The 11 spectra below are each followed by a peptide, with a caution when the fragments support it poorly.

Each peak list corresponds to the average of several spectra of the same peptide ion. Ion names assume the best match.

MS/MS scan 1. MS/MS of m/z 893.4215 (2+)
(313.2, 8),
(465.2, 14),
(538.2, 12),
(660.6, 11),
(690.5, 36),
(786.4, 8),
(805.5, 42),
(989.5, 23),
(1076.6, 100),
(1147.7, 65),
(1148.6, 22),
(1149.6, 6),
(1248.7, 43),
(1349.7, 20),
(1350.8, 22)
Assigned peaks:
ion	m/z
b5	538.2
y7	690.5
y8	805.5
y10	989.5
y11	1076.6
y12	1147.7
y12 isotope	1148.6
y13	1248.7
y14	1349.7
Assignment: SAM(+15.99)MTTASALDNTGASIK 60%; alternatively SAMM(+15.99)TTASALDNTGASIK 30%

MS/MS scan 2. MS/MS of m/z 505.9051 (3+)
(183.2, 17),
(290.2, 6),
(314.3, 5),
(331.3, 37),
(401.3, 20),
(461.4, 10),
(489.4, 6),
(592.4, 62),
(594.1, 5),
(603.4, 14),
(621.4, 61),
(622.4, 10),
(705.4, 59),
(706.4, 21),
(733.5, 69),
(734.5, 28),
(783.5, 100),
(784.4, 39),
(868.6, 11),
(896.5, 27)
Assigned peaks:
ion	m/z
y3-NH3	314.3
y3	331.3
y5-NH3 or b6-NH3	603.4
b7	733.5
b7 isotope	734.5
y6	783.5
y6 isotope	784.4
y7 or b8	896.5
Assignment: RGADGYLYC(+57.02)EGVR 90%
Molecular formula: C64H98N20O21S

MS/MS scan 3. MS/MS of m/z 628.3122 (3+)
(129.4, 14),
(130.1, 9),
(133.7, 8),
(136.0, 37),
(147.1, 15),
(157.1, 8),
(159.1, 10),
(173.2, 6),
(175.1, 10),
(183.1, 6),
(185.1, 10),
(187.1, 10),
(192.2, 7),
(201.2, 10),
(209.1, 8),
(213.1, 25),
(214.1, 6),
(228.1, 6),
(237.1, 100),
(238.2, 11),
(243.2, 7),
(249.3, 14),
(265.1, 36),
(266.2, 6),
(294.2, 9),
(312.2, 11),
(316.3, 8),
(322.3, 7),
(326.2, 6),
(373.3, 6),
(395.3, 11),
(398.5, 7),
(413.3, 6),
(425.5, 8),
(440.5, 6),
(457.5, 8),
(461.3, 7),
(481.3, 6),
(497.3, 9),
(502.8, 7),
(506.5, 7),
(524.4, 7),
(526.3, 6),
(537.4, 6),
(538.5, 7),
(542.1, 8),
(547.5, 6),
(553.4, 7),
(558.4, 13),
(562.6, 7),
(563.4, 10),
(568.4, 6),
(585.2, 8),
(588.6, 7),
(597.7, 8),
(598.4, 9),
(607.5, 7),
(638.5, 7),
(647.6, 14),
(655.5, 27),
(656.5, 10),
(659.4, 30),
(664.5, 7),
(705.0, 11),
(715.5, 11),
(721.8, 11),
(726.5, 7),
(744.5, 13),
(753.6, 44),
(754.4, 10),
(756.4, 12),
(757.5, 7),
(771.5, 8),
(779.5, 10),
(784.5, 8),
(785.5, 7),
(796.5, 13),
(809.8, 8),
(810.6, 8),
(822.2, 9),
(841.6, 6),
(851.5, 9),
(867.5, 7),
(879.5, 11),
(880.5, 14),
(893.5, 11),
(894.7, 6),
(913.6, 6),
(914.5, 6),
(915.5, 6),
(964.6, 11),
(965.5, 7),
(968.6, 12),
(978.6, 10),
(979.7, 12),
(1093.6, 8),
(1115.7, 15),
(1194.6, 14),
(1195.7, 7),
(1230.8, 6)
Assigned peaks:
ion	m/z
immonium Y	136.0
y1	147.1
a2	237.1
b2	265.1
y2	294.2
y3	395.3
y9^2	547.5
y4	558.4
y10^2	597.7
y11^2	647.6
y5	655.5
y5 isotope	656.5
y12^2	705.0
y13^2	753.6
y6	756.4
y6 isotope	757.5
y7	893.5
y7 isotope	894.7
y8	964.6
y8 isotope	965.5
y9	1093.6
y10	1194.6
y10 isotope	1195.7
Assignment: TYLPDVTEAHTPYTFK 99%
Molecular formula: C88H127N19O27

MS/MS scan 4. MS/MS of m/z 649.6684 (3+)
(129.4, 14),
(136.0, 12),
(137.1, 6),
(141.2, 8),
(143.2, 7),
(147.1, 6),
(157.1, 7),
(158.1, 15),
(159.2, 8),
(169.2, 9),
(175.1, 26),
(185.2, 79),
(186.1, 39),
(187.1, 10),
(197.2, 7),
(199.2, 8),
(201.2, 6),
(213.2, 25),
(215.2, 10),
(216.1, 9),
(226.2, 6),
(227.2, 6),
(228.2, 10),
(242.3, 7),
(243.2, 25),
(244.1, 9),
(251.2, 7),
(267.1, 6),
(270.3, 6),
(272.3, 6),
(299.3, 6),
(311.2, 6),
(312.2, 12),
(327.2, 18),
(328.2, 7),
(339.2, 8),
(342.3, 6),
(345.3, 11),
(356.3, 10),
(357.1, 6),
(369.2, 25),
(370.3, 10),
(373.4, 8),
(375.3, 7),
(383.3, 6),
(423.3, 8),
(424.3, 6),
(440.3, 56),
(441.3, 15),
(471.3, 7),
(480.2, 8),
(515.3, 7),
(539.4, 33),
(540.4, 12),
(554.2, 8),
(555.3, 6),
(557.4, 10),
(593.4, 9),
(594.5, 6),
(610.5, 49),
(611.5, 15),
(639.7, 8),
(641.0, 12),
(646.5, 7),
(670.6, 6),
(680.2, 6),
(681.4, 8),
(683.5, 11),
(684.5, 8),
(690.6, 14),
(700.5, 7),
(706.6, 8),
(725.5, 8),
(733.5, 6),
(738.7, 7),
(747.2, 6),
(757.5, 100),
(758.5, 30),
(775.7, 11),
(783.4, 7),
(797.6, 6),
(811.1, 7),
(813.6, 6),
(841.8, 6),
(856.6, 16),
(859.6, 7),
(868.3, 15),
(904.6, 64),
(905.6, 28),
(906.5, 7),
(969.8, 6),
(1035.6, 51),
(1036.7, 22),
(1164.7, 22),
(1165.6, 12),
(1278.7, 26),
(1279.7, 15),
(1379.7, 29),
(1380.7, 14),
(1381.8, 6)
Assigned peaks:
ion	m/z
y1-NH3	158.1
y1	175.1
a2	185.2
b2	213.2
b5^2	228.2
y5^2	270.3
a3	299.3
y2	312.2
b3	327.2
y3	369.2
y4-NH3	423.3
y4	440.3
y4 isotope	441.3
y5	539.4
y5 isotope	540.4
y6-NH3	593.4
y6	610.5
y6 isotope	611.5
y11^2	639.7
y12^2	690.6
y7	757.5
y7 isotope	758.5
y14^2	775.7
b8	783.4
y15^2	811.1
y16^2	868.3
y8	904.6
y8 isotope	905.6
y9	1035.6
y9 isotope	1036.7
y10	1164.7
y10 isotope	1165.6
y11	1278.7
y11 isotope	1279.7
y12	1379.7
y12 isotope	1380.7
Assignment: VINAGLTNEMFFAVAGHR 99%
Molecular formula: C87H135N25O24S

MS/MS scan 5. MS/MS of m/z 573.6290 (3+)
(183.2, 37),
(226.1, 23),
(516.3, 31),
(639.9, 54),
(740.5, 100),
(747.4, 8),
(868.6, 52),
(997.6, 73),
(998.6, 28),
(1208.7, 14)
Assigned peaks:
ion	m/z
y7	740.5
y8	868.6
y9	997.6
y9 isotope	998.6
Assignment: SVASS(+79.97)PIEKPQPIGTK 25%; alternatively S(+79.97)VASSPIEKPQPIGTK 20%; alternatively SVAS(+79.97)SPIEKPQPIGTK 15%

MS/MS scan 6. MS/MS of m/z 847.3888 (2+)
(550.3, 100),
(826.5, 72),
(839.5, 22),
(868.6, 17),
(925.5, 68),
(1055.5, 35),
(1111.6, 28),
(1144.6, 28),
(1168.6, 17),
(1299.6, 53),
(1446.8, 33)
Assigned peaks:
ion	m/z
b4	550.3
b6	826.5
y8	868.6
b7	925.5
b9	1111.6
y10	1144.6
b11	1299.6
b12	1446.8
Assignment: RYDDFEVEGTSFTK 90%
Molecular formula: C75H108N18O27

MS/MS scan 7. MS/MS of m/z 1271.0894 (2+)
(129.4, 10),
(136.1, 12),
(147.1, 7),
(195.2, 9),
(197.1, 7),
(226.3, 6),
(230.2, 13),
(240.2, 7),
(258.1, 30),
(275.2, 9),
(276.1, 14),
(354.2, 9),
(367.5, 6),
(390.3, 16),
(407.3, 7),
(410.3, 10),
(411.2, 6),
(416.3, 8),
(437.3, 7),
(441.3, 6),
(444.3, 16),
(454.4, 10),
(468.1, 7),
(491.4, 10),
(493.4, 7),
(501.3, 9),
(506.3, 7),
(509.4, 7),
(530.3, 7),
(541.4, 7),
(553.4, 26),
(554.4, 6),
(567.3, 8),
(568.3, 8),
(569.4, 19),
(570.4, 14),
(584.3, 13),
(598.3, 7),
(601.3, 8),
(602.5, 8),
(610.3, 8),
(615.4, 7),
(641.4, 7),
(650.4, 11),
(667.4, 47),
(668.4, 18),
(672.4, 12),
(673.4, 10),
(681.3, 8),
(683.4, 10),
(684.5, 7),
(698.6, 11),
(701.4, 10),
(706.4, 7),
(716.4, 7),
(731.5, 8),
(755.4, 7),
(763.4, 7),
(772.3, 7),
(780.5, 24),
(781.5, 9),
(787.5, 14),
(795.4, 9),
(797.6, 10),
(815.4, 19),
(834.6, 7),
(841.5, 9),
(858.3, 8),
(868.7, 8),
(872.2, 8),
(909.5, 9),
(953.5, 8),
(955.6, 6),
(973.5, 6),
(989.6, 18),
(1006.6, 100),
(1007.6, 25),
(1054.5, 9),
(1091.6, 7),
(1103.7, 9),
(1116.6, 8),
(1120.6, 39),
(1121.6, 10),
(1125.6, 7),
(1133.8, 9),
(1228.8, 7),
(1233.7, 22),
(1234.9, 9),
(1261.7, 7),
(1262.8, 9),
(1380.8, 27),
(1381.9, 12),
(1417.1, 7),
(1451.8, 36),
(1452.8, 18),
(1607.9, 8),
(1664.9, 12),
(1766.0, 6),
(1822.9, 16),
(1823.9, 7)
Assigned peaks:
ion	m/z
immonium Y	136.1
y2 or b3	276.1
y3	390.3
y4	553.4
y4 isotope	554.4
y5-NH3	650.4
y5	667.4
y5 isotope	668.4
b6-H2O	701.4
y6-NH3	763.4
y6	780.5
y6 isotope	781.5
y7	909.5
b10-H2O	973.5
y8-NH3	989.6
y8	1006.6
y8 isotope	1007.6
y9	1120.6
y9 isotope	1121.6
y20^2	1133.8
y10	1233.7
y11	1380.8
y11 isotope	1381.9
y12	1451.8
y12 isotope	1452.8
y14	1607.9
y15	1664.9
y16	1766.0
y17	1822.9
y17 isotope	1823.9
Assignment: SSTPC(+57.02)WGTGGVAFLNPEINYNEK 99%
Molecular formula: C112H165N29O37S

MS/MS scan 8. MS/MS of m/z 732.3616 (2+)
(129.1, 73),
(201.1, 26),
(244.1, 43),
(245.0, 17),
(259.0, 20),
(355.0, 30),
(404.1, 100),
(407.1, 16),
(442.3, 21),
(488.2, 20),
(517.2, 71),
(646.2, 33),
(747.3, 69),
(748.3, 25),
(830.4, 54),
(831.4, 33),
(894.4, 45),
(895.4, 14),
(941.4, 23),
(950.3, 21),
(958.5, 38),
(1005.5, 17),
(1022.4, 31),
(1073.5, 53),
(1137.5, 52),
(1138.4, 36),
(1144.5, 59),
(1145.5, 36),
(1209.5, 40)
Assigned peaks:
ion	m/z
a2	129.1
y3	404.1
b5	442.3
y4	517.2
y5	646.2
y6	747.3
y6 isotope	748.3
y7	894.4
y7 isotope	895.4
y8-NH3	1005.5
y8	1022.4
y9	1137.5
y9 isotope	1138.4
Assignment: VGVADQM(+15.99)TELTQR 99%
Molecular formula: C59H102N18O23S

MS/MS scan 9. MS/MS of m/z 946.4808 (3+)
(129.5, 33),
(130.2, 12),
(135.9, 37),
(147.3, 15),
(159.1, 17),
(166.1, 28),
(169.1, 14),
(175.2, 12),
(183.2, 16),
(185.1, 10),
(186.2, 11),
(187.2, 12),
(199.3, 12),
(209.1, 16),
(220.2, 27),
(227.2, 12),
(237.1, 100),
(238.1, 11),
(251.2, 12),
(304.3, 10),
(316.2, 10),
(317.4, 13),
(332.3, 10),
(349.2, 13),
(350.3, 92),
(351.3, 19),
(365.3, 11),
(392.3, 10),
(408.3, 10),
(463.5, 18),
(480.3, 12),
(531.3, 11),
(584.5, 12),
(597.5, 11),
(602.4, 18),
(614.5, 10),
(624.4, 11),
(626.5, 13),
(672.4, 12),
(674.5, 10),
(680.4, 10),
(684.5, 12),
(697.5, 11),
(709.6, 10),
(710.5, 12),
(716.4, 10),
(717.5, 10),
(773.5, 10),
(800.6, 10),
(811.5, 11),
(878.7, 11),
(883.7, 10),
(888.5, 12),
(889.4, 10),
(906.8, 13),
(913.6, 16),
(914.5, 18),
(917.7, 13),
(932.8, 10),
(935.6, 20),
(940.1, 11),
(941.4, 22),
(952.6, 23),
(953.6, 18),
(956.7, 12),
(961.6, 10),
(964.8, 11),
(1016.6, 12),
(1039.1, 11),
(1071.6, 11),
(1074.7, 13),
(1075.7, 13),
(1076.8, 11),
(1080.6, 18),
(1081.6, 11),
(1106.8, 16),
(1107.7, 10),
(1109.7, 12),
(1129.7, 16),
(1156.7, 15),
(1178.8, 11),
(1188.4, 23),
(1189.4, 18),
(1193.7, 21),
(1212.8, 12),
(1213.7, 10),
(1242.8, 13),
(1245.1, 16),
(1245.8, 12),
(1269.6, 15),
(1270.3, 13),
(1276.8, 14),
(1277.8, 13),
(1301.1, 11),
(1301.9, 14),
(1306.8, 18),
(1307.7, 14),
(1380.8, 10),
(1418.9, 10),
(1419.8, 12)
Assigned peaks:
ion	m/z
y1-H2O	129.5
immonium Y	135.9
y1	147.3
b2	237.1
b3-H2O	332.3
b3	350.3
b3 isotope	351.3
y3	365.3
b4	463.5
y4	480.3
b5	626.5
b6	697.5
b7	811.5
y8	952.6
y8 isotope	953.6
y16^2	964.8
y9	1080.6
y9 isotope	1081.6
y19^2	1106.8
b10-H2O	1156.7
y20^2	1188.4
y10	1193.7
y21^2	1245.1
y11	1306.8
y11 isotope	1307.7
b12	1418.9
y12	1419.8
Assignment: VHLIYANVTYEDILLKDELDDM(+15.99)AK 99%
Molecular formula: C127H201N29O42S

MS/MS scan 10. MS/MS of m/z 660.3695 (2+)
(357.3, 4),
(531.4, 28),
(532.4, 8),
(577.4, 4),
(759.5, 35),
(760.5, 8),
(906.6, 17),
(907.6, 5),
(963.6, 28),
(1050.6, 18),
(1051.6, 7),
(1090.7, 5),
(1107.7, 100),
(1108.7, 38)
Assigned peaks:
ion	m/z
b4	357.3
y5	531.4
y5 isotope	532.4
y7	759.5
y7 isotope	760.5
y8	906.6
y8 isotope	907.6
y9	963.6
y10	1050.6
y10 isotope	1051.6
y11-NH3	1090.7
y11	1107.7
y11 isotope	1108.7
Assignment: VLGSGFEVISVGR 99%
Molecular formula: C59H98N16O18

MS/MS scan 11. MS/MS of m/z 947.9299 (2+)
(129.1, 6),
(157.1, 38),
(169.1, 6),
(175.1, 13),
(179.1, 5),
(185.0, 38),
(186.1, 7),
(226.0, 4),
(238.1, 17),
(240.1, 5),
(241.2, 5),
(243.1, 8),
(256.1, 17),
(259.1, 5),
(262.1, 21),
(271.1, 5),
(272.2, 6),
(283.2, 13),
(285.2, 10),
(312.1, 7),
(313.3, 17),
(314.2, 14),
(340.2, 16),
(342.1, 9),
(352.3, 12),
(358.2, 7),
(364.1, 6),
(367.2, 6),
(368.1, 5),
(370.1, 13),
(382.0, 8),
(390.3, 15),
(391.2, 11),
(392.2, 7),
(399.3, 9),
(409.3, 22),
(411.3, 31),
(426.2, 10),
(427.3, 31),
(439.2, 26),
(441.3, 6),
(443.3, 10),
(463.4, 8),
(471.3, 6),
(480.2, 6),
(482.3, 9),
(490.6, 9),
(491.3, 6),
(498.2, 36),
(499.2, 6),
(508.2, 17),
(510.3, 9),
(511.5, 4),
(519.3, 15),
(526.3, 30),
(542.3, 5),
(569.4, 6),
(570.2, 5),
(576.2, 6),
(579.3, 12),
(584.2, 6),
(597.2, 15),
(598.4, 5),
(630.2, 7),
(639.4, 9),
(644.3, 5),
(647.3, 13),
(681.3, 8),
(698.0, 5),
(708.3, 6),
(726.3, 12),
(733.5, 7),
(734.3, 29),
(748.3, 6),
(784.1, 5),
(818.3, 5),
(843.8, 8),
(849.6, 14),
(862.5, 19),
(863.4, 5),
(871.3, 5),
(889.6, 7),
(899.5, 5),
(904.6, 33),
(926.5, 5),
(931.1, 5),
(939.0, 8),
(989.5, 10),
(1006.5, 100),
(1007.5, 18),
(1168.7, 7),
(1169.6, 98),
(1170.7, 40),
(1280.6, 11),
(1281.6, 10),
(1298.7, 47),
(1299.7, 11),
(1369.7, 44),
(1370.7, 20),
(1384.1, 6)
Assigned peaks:
ion	m/z
a2	157.1
y1	175.1
b2	185.0
b3-H2O	238.1
b3	256.1
y2	262.1
a4	285.2
b4	313.3
a5	342.1
b5-H2O	352.3
b5	370.1
y3	390.3
a6	399.3
b6-H2O	409.3
b6	427.3
a7	498.2
b7-H2O	508.2
y4	519.3
b7	526.3
a8	569.4
b8-H2O	579.3
b8	597.2
b8 isotope	598.4
y5	647.3
b9-H2O	708.3
b9	726.3
y6	734.3
y7	862.5
y7 isotope	863.4
b10-H2O	871.3
b10	889.6
y18^2	904.6
precursor-H2O^2	939.0
y9-NH3	989.5
y9	1006.5
y9 isotope	1007.5
y10	1169.6
y10 isotope	1170.7
y11-H2O	1280.6
y11-H2O isotope	1281.6
y11	1298.7
y11 isotope	1299.7
y12	1369.7
y12 isotope	1370.7
Assignment: SPAGGGVAEYGSQSQQ(+0.98)QSR 55%; alternatively SPAGGGVAEYGSQSQQQ(+0.98)SR 45%

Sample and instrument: Source organism: Zea mays. The fragmentation method was HCD. MS2 resolution: low (0.5 m/z tolerance).